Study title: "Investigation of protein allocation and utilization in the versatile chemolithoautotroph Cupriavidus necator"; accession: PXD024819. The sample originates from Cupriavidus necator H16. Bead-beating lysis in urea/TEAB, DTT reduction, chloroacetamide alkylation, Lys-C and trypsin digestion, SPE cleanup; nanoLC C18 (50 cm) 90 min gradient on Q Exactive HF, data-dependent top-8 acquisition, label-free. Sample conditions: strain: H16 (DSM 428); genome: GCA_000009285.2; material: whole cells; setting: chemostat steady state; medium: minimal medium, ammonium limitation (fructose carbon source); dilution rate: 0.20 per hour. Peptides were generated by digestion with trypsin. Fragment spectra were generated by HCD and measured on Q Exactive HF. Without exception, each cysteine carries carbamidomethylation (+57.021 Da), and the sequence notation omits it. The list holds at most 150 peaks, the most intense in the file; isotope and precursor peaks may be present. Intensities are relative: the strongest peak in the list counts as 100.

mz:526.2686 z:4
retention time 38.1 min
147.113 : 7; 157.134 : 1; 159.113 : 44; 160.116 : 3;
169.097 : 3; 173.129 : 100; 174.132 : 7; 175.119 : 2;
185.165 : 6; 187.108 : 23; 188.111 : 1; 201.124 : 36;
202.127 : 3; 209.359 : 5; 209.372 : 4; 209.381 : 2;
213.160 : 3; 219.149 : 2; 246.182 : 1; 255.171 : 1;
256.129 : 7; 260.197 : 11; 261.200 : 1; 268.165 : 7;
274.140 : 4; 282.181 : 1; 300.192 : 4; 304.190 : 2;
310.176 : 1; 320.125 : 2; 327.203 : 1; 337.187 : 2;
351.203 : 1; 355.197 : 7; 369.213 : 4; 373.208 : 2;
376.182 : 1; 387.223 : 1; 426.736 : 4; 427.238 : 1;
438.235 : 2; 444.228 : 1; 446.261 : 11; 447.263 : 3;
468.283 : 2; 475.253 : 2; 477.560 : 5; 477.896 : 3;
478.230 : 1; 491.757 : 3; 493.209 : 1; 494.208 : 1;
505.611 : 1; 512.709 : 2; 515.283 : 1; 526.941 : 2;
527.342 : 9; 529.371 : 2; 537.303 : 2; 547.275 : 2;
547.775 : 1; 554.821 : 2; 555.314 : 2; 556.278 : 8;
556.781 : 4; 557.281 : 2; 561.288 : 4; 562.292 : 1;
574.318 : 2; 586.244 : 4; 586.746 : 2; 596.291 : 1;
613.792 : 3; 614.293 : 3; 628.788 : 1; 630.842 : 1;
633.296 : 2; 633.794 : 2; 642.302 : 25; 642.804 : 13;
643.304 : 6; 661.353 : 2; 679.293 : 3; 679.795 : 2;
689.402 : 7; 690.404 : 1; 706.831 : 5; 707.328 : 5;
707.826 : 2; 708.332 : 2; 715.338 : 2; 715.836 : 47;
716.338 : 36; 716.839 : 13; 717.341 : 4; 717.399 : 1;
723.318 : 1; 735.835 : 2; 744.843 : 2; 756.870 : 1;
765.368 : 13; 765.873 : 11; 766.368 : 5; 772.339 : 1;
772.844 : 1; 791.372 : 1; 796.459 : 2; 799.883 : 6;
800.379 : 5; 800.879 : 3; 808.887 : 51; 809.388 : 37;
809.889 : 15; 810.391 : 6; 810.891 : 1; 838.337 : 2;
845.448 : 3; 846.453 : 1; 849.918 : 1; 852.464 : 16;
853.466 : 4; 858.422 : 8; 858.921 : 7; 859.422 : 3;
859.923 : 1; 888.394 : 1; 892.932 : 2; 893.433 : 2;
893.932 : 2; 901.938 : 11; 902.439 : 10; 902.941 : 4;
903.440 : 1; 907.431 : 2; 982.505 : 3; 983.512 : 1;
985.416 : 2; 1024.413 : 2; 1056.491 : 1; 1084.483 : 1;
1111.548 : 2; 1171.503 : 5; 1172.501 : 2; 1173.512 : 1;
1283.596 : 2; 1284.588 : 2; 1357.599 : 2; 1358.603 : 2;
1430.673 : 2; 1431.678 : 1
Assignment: SLVSVSVFGDEHQRN[Deamidated]GELK, probability 0.99
Calculated monoisotopic mass: 2101.0440 Da | Precursor error: +0.6 ppm | Intensity explained: 82% | Cleavages seen: 15 of 18 | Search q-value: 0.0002 | Precursor neutral mass: 2101.045 Da | Order not fixed by the main ion series: S1-L2, Q13-R14, G16-E17
Labelled peaks:
147.113,y1
260.197,y2
446.261,y4
561.288,y5
845.448,y7
982.505,y8
491.757,y8++
1111.548,y9
556.278,y9++
613.792,y10++
1283.596,y11
642.302,y11++
1430.673,y12
715.836,y12++
477.560,y12+++
765.368,y13++
808.887,y14++
858.422,y15++
901.938,y16++
201.124,b2
300.192,b3
387.223,b4
547.275,y9-H2O++
633.296,y11-H2O++
633.794,y11-NH3++
706.831,y12-H2O++
799.883,y14-H2O++
892.932,y16-H2O++
282.181,b3-H2O
369.213,b4-H2O
468.283,b5-H2O
555.314,b6-H2O
173.129,a2
159.113,int VS-CO
169.097,int VS-H2O
185.165,int LV-CO
187.108,int VS
213.160,int LV
256.129,int SVS-H2O
274.140,int SVS
320.125,int FGD
373.208,int VSVS
160.116,int VS-CO isotope
174.132,a2 isotope
188.111,int VS isotope
202.127,b2 isotope
261.200,y2 isotope
447.263,y4 isotope
477.896,y12+++ isotope
478.230,y12+++ 2nd isotope
547.775,y9-H2O++ isotope
556.781,y9++ isotope
557.281,y9++ 2nd isotope
562.292,y5 isotope
614.293,y10++ isotope
642.804,y11++ isotope
643.304,y11++ 2nd isotope
707.328,y12-H2O++ isotope
707.826,y12-H2O++ 2nd isotope
708.332,y12-H2O++ 3rd isotope
716.338,y12++ isotope
716.839,y12++ 2nd isotope
717.341,y12++ 3rd isotope
765.873,y13++ isotope
766.368,y13++ 2nd isotope
800.379,y14-H2O++ isotope
800.879,y14-H2O++ 2nd isotope
809.388,y14++ isotope
809.889,y14++ 2nd isotope
810.391,y14++ 3rd isotope
846.453,y7 isotope
858.921,y15++ isotope
859.422,y15++ 2nd isotope
859.923,y15++ 3rd isotope
893.433,y16-H2O++ isotope
893.932,y16-H2O++ 2nd isotope
902.439,y16++ isotope
902.941,y16++ 2nd isotope
903.440,y16++ 3rd isotope
983.512,y8 isotope
1431.678,y12 isotope